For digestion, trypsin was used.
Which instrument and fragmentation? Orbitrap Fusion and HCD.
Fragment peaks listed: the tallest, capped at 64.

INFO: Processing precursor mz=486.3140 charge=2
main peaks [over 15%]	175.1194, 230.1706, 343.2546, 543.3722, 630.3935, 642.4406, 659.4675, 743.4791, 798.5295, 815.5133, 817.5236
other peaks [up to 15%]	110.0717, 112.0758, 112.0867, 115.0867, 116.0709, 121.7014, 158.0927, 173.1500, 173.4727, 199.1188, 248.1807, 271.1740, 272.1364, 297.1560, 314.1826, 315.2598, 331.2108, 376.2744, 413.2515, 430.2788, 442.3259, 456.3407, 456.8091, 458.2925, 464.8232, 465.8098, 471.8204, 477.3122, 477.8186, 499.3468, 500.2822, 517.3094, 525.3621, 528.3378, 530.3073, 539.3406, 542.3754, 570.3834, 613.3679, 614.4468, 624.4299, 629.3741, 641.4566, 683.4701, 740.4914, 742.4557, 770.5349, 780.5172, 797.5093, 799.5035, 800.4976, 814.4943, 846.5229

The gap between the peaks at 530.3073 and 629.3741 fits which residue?
Observed 99.0668, residue mass 99.0684, matched to valine (V).

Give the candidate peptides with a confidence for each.
* [TMT6plex]-IVGALGGR 0.99

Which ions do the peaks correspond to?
{"112.0867": "Imm-R-NH3", "158.0927": "y1-NH3", "175.1194": "y1", "230.1706": "intact tag", "272.1364": "y3-NH3", "315.2598": "a1", "343.2546": "b1", "442.3259": "b2", "477.3122": "p-H2O++", "499.3468": "b3", "530.3073": "y6", "570.3834": "b4", "629.3741": "y7", "683.4701": "b5", "740.4914": "b6", "797.5093": "b7"}

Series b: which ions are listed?
b1, b2, b3, b4, b5, b6 and b7.

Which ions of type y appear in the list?
y1, y6 and y7.

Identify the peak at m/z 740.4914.
m/z 740.4914 corresponds to b6, i.e. the first 6 residues (IVGALG), charge 1+.